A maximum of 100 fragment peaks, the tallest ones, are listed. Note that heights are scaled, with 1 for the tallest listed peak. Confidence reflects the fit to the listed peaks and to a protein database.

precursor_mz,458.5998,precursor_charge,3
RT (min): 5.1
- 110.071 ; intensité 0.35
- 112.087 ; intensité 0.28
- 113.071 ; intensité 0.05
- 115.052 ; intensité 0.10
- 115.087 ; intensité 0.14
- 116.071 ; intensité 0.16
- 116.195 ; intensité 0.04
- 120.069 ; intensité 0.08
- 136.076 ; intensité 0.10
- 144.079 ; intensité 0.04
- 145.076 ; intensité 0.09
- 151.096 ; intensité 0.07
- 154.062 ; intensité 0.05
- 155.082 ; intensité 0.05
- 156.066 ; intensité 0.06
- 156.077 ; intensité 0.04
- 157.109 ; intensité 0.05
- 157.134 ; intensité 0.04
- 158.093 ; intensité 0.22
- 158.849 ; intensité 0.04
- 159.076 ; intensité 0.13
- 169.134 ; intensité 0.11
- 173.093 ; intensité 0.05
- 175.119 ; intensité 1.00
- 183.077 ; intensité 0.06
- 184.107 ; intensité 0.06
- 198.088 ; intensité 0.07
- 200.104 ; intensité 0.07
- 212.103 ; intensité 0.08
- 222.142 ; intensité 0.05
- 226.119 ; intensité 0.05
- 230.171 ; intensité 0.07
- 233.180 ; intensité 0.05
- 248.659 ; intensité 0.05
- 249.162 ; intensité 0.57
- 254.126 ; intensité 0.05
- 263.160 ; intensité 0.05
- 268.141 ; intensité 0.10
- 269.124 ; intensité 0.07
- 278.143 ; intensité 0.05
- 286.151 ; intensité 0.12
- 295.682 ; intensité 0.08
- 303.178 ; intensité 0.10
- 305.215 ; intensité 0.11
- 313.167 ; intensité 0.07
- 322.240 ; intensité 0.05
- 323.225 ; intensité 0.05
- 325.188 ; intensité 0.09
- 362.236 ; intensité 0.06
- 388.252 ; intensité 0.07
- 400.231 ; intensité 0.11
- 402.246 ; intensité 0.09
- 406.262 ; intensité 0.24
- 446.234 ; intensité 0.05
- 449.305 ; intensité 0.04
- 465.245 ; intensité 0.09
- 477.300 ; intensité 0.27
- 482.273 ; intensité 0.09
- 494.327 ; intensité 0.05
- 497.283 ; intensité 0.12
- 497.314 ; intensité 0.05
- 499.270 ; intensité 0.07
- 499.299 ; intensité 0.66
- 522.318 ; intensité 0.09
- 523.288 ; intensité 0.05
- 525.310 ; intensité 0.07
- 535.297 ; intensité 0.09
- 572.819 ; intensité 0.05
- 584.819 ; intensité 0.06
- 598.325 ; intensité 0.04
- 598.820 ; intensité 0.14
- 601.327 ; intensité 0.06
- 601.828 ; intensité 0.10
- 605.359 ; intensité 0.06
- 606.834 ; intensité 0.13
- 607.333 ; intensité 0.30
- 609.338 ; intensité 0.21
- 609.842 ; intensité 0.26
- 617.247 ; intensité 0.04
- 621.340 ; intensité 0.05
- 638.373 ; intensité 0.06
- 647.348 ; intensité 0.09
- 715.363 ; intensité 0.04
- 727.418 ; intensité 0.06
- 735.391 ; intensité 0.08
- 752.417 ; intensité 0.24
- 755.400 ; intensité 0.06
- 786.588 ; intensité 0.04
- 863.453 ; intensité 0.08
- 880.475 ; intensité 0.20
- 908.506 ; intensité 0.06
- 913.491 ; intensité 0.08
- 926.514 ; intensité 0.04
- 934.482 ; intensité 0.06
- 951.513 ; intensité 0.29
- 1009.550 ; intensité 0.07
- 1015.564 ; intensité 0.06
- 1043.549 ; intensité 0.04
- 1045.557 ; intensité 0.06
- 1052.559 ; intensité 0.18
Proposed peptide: [+304.2071]-TAQNRPVQR 99%
Elemental formula: C51[13C]7H101N19[15N]2O17 | Precursor mass error: -6.1 ppm | Share of listed intensity explained: 37% | Bond coverage: 7 of 8 | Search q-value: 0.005 | From protein: Homeobox protein PKNOX1 (PKNOX1, P55347) | Neutral mass: 1372.778 Da
Ions assigned:
imm. R-17: 112.09
y_1-18: 157.11
y_1-17: 158.09
y_1: 175.12
y_2-17: 286.15
y_2: 303.18
cleaved tag: 305.22
internal PVQ: 325.19
y_3: 402.25
b_1: 406.26
a_2: 449.31
b_2: 477.30
y_4-17: 482.27
y_4: 499.30
b_3: 605.36
y_5-17: 638.37
y_6-17: 752.42
y_7-17: 880.48
y_8-17: 951.51

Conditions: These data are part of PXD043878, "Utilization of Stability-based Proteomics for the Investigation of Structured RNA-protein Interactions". Derived from Homo sapiens. Experimental condition: strain: LNCaP; material: nuclear lysate. The proteins were cleaved with trypsin. MS2 spectra: HCD, acquired on Orbitrap Exploris 480.